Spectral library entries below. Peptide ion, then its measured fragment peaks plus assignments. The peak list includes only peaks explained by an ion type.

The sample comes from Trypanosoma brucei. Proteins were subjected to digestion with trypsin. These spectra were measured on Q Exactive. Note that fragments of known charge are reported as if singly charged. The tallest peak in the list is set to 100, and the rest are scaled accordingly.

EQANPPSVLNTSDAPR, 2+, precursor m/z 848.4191
1253.649 / 100 y12
1156.587 / 21 y11
240.098 / 14 b2-H2O
873.449 / 11 y8
311.135 / 7 b3-H2O
343.208 / 6 y3
760.359 / 4 y7
175.119 / 3 y1
272.171 / 3 y2
258.108 / 2 b2
329.144 / 2 b3
283.140 / 2 internal ANP
1438.743 / 1 y14
646.318 / 1 y6
1236.611 / 1 y12-NH3
282.145 / 1 internal PPS
101.071 / 1 immonium Q
Assignment confidence: 99%

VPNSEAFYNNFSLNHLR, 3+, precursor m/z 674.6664
739.424 / 100 y6
120.081 / 99 immonium F
136.076 / 72 immonium Y
175.120 / 38 y1
110.072 / 34 immonium H
886.494 / 34 y7
539.307 / 33 y4
652.392 / 33 y5
212.103 / 22 internal PN
1000.534 / 22 y8
1114.574 / 19 y9
288.204 / 18 y2
646.282 / 17 internal PNSEAF
102.056 / 16 immonium E
169.134 / 16 a2
745.350 / 16 b7
425.263 / 13 y3
890.398 / 12 b8-H2O
1424.707 / 12 y11
202.083 / 12 internal NS
499.213 / 12 internal PNSEA
197.129 / 11 b2
598.285 / 10 b6
299.136 / 10 internal PNS
1825.856 / 10 y15
428.179 / 10 internal PNSE
184.072 / 9 internal NS-H2O
1711.811 / 9 y14
1022.455 / 8 b9
278.114 / 8 internal YN
1495.762 / 8 y12
Assignment confidence: 99%

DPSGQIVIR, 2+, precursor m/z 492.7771
772.468 / 100 y7
685.437 / 79 y6
185.092 / 69 a2
175.119 / 67 y1
500.355 / 43 y4
387.271 / 31 y3
213.087 / 29 b2
869.522 / 23 y8
101.071 / 23 immonium Q
288.203 / 22 y2
628.417 / 17 y5
158.093 / 16 y1-NH3
273.120 / 14 internal SGQ
300.120 / 13 b3
282.108 / 12 b3-H2O
195.075 / 10 b2-H2O
Assignment confidence: 99%